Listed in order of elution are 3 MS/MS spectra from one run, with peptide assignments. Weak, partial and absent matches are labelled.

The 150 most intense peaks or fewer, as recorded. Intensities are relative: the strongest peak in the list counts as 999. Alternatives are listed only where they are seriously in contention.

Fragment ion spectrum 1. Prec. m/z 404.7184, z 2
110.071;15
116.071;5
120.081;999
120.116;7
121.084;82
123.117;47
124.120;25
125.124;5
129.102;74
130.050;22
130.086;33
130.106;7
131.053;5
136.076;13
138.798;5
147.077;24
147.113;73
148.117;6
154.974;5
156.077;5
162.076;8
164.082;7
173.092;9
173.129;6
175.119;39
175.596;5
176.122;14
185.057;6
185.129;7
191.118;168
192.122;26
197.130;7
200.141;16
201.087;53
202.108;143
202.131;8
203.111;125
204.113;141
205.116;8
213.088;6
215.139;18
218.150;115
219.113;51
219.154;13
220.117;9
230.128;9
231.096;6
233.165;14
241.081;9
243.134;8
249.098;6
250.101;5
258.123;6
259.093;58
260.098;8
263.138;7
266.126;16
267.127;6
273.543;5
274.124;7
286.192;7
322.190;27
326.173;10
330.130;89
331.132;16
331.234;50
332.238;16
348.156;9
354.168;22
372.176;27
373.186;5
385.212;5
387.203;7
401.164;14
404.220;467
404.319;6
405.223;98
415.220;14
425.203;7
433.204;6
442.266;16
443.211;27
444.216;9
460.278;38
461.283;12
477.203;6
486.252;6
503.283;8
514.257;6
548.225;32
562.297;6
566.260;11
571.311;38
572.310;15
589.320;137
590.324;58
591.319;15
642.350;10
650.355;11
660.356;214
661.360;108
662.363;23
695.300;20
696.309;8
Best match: FAEEIAK selected as M+1, 99%
Labelled peaks: 120.081: immonium F; 121.084: immonium F 13C; 129.102: y1-H2O; 130.086: y1-NH3; 130.106: y1-H2O 13C; 147.113: y1; 148.117: y1 13C; 173.092: int AE-CO; 185.129: int IA; 191.118: a2; 192.122: a2 13C; 200.141: y2-H2O; 201.087: int AE; 215.139: int EI-CO; 218.150: y2; 219.113: b2; 219.154: y2 13C; 220.117: b2 13C; 231.096: int EE-CO; 241.081: int EE-H2O; 243.134: int EI; 259.093: int EE; 260.098: int EE 13C; 330.130: int AEE; 331.132: int AEE 13C; 331.234: y3; 332.238: y3 13C; 348.156: b3; 354.168: int EEI-H2O; 372.176: int EEI; 442.266: y4-H2O; 443.211: int AEEI; 444.216: int AEEI 13C; 460.278: y4; 461.283: y4 13C; 477.203: b4; 571.311: y5-H2O; 572.310: y5-H2O 13C; 589.320: y5; 590.324: y5 13C; 642.350: y6-H2O; 660.356: y6; 661.360: y6 13C; 662.363: y6 13C2

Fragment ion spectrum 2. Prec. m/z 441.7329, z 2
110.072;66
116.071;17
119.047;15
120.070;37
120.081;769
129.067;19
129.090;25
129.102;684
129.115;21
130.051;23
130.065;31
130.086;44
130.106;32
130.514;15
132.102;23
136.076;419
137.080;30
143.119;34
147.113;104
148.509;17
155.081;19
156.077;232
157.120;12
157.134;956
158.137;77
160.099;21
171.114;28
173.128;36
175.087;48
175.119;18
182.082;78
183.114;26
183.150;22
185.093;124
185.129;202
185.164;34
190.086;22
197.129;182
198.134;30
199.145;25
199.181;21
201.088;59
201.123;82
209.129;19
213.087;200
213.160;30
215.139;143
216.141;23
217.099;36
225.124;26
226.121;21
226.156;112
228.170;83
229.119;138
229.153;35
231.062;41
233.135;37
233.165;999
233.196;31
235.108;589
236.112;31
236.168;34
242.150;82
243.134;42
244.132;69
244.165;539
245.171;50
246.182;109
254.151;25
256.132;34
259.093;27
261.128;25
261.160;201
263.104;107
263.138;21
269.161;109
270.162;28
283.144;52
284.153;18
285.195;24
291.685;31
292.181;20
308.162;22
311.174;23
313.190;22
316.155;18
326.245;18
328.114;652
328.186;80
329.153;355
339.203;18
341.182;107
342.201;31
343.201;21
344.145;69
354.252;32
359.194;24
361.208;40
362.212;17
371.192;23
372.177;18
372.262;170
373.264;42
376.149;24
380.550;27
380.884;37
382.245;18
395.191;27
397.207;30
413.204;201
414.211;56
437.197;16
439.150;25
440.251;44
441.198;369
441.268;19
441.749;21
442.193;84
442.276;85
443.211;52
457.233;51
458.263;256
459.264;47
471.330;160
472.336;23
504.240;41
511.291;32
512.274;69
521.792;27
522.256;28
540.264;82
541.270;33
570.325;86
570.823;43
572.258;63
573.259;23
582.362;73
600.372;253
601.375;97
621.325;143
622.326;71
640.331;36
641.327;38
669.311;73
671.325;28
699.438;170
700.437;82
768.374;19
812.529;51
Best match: not identified

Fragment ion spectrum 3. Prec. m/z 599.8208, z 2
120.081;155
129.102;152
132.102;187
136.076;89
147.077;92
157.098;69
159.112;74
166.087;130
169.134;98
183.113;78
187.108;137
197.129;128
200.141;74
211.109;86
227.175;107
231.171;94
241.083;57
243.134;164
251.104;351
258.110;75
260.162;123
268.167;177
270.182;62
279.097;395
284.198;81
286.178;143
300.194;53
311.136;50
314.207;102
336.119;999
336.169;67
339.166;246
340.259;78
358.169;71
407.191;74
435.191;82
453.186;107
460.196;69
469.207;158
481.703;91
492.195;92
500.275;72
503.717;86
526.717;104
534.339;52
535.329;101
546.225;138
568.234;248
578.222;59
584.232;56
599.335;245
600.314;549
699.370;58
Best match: VSVVDPENQVL, 80%
Labelled peaks: 132.102: y1; 159.112: a2; 187.108: b2; 231.171: y2; 268.167: b3-H2O; 286.178: b3; 500.275: b5; 699.370: y6

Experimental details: The sample material stems from Danio rerio. Digestion protease: trypsin. Precursors were fragmented using HCD; instrument: Orbitrap Exploris 480.